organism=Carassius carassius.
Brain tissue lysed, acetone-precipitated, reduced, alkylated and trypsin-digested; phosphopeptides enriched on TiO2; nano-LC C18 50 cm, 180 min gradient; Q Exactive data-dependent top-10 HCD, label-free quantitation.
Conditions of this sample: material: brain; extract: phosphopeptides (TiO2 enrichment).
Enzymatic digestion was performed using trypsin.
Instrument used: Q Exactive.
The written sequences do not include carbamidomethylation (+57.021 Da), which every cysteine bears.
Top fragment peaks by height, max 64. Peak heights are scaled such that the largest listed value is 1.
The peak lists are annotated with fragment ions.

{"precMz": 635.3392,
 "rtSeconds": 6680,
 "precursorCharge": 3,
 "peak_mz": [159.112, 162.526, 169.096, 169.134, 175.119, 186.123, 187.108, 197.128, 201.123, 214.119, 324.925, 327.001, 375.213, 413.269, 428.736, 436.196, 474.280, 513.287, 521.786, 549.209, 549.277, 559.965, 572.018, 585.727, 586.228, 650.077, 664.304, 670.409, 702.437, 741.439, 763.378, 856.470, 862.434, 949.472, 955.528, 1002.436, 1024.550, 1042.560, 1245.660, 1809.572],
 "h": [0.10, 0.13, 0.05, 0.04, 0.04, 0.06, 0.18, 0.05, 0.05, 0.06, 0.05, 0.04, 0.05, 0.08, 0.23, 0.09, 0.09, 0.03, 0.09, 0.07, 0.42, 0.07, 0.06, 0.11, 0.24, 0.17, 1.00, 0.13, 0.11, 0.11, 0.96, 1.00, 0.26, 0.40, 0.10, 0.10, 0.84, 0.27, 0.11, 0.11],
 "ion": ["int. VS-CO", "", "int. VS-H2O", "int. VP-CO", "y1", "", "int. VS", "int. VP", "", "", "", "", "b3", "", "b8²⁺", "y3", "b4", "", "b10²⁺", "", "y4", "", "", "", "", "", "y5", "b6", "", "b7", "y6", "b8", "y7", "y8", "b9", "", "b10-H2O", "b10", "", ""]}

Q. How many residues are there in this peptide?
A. Residue count: 17.

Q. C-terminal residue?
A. It is arginine (R).

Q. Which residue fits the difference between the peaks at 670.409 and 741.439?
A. The gap comes to 71.030. The residue that fits is alanine (A), residue mass 71.037.

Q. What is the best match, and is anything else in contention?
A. AFRVPVADVSVVDLTCR (prob. 0.99)

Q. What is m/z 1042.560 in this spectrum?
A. mz=1042.560; ion=b10; description=the first 10 residues (AFRVPVADVS), charge 1+